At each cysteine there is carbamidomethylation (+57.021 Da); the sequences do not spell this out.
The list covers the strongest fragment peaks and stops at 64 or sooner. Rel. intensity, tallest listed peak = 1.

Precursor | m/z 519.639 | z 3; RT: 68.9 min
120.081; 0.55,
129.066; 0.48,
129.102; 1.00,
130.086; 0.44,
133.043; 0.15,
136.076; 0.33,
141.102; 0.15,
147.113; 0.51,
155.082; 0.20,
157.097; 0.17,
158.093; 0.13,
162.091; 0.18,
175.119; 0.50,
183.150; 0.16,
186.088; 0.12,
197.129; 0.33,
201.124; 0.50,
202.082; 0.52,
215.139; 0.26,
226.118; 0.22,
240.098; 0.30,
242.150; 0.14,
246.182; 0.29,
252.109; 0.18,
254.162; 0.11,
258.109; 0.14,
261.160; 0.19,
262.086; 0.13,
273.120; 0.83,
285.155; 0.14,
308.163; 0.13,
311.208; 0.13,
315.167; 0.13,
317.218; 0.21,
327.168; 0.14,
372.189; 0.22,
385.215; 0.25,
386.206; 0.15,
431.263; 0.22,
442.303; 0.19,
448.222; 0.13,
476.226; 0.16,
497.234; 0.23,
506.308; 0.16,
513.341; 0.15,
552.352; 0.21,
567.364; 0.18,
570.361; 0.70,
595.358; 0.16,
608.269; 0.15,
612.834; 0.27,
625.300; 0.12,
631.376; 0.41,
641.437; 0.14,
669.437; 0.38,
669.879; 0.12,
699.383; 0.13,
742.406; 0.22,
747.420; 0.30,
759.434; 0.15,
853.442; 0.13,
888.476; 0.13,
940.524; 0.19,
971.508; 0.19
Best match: KSLLAGVEQISNAVK
Confidence: 0.99
Share of listed intensity explained: 44%; Organism: Treponema denticola; Order taken from the database: K1-L4, I10-S11
Peak identities: [(129.102, "y1-H2O+"), (130.086, "y1-NH3+"), (147.113, "y1+"), (242.150, "int. LAG"), (246.182, "y2+"), (273.120, "int. SNA"), (285.155, "int. NAV"), (311.208, "b3-H2O+"), (315.167, "int. ISN"), (317.218, "y3+"), (372.189, "int. SNAV"), (386.206, "int. ISNA"), (431.263, "y4+"), (442.303, "b4+"), (513.341, "b5+"), (552.352, "b6-H2O+"), (570.361, "b6+"), (631.376, "y6+"), (641.437, "a7+"), (669.437, "b7+"), (742.406, "y7-NH3+"), (759.434, "y7+"), (888.476, "y8+")]

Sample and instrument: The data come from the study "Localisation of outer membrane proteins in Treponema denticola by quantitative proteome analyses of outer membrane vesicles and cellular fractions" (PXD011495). The analysed material came from Treponema denticola ATCC 35405. Conditions of this sample: strain: ATCC 35405. Enzymatic digestion was performed using trypsin. Run on Q Exactive, fragmented with HCD.